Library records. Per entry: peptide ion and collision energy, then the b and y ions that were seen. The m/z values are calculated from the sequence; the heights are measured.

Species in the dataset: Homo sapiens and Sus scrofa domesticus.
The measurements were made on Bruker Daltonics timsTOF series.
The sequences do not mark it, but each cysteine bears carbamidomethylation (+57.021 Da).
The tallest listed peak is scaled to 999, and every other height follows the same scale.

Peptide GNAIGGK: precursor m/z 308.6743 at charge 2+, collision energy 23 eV
mz 204.134 h 327 id y2
mz 243.109 h 434 id b3
mz 261.156 h 999 id y3
mz 374.240 h 541 id y4
mz 413.214 h 494 id b5
mz 445.277 h 725 id y5

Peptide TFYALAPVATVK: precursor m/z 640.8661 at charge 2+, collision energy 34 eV
mz 249.123 h 411 id b2
mz 347.229 h 119 id y3
mz 412.187 h 419 id b3
mz 418.266 h 412 id y4
mz 483.224 h 333 id b4
mz 517.334 h 56 id y5
mz 596.308 h 73 id b5
mz 614.387 h 999 id y6
mz 667.345 h 63 id b6
mz 685.424 h 959 id y7
mz 798.508 h 640 id y8
mz 869.545 h 800 id y9
mz 1032.609 h 232 id y10

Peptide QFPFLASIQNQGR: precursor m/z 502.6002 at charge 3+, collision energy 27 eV
mz 360.199 h 383 id y3
mz 474.242 h 534 id y4
mz 520.255 h 484 id b4
mz 602.300 h 999 id y5
mz 633.340 h 151 id b5
mz 689.367 h 295 id y12++
mz 704.377 h 63 id b6
mz 715.385 h 302 id y6
mz 791.409 h 314 id b7
mz 802.417 h 69 id y7
mz 873.454 h 346 id y8
mz 904.493 h 132 id b8
mz 986.538 h 358 id y9

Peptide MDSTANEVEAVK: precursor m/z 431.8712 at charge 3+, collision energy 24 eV
mz 246.181 h 448 id y2
mz 247.075 h 606 id b2
mz 317.218 h 614 id y3
mz 435.154 h 448 id b4
mz 446.261 h 999 id y4
mz 506.192 h 566 id b5
mz 545.329 h 362 id y5
mz 620.234 h 440 id b6
mz 674.372 h 433 id y6
mz 749.277 h 881 id b7
mz 788.415 h 291 id y7
mz 859.452 h 551 id y8

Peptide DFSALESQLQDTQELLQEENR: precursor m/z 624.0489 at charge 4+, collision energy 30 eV
mz 263.103 h 856 id b2
mz 289.162 h 740 id y2
mz 350.135 h 480 id b3
mz 418.204 h 337 id y3
mz 421.172 h 259 id b4
mz 534.256 h 778 id b5
mz 547.247 h 973 id y4
mz 663.298 h 480 id b6
mz 675.306 h 843 id y5
mz 750.330 h 558 id b7
mz 788.390 h 999 id y6
mz 901.474 h 610 id y7
mz 991.473 h 636 id b9
mz 1030.516 h 610 id y8

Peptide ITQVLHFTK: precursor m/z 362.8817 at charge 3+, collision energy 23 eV
mz 343.198 h 450 id b3
mz 395.229 h 419 id y3
mz 436.753 h 461 id y7++
mz 442.266 h 135 id b4
mz 487.277 h 487 id y8++
mz 532.288 h 357 id y4
mz 645.372 h 554 id y5
mz 692.409 h 383 id b6
mz 744.440 h 999 id y6
mz 872.499 h 114 id y7

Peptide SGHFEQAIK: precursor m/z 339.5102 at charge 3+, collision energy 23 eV
mz 260.197 h 594 id y2
mz 282.120 h 911 id b3
mz 331.234 h 847 id y3
mz 429.188 h 417 id b4
mz 558.231 h 658 id b5
mz 588.335 h 999 id y5
mz 735.404 h 746 id y6
mz 757.326 h 582 id b7

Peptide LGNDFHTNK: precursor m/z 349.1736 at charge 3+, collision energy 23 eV
mz 250.135 h 724 id y4++
mz 261.156 h 999 id y2
mz 323.669 h 551 id y5++
mz 362.203 h 472 id y3
mz 400.183 h 354 id b4
mz 438.204 h 456 id y7++
mz 466.715 h 708 id y8++
mz 499.262 h 448 id y4
mz 646.331 h 362 id y5
mz 761.358 h 865 id y6
mz 875.401 h 503 id y7

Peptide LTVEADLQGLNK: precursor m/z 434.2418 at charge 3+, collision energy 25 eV
mz 261.156 h 589 id y2
mz 314.207 h 999 id b3
mz 374.240 h 260 id y3
mz 431.261 h 789 id y4
mz 443.250 h 440 id b4
mz 559.320 h 609 id y5
mz 629.314 h 789 id b6
mz 672.404 h 549 id y6
mz 742.398 h 480 id b7
mz 787.431 h 430 id y7

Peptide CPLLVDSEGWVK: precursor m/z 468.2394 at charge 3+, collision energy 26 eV
mz 246.181 h 369 id y2
mz 371.175 h 999 id b3
mz 484.259 h 293 id b4
mz 489.282 h 604 id y4
mz 583.327 h 318 id b5
mz 618.325 h 178 id y5
mz 698.354 h 140 id b6
mz 705.357 h 204 id y6
mz 785.386 h 64 id b7
mz 820.384 h 197 id y7

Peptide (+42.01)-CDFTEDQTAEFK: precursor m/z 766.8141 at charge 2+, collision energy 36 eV
mz 294.181 h 685 id y2
mz 318.075 h 917 id b2
mz 423.224 h 446 id y3
mz 465.144 h 471 id b3
mz 494.261 h 570 id y4
mz 566.192 h 999 id b4
mz 595.309 h 793 id y5
mz 723.367 h 330 id y6
mz 838.394 h 347 id y7
mz 967.437 h 239 id y8
mz 1039.367 h 231 id b8
mz 1068.484 h 495 id y9
mz 1215.553 h 759 id y10
mz 1330.580 h 339 id y11
mz 1386.515 h 297 id b11

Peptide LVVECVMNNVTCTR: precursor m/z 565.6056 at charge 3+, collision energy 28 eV
mz 436.197 h 979 id y3
mz 537.245 h 958 id y4
mz 601.301 h 632 id b5
mz 627.773 h 785 id y10++
mz 636.313 h 194 id y5
mz 692.294 h 999 id y11++
mz 700.370 h 520 id b6
mz 750.356 h 622 id y6
mz 831.410 h 500 id b7
mz 995.440 h 357 id y8

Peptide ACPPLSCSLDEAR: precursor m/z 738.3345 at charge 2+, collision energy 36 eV
mz 246.156 h 530 id y2
mz 329.128 h 974 id b3
mz 490.226 h 740 id y4
mz 539.265 h 851 id b5
mz 603.310 h 654 id y5
mz 626.297 h 679 id b6
mz 690.342 h 469 id y6
mz 850.372 h 999 id y7
mz 937.404 h 617 id y8
mz 1050.488 h 259 id y9
mz 1147.541 h 654 id y10
mz 1244.594 h 271 id y11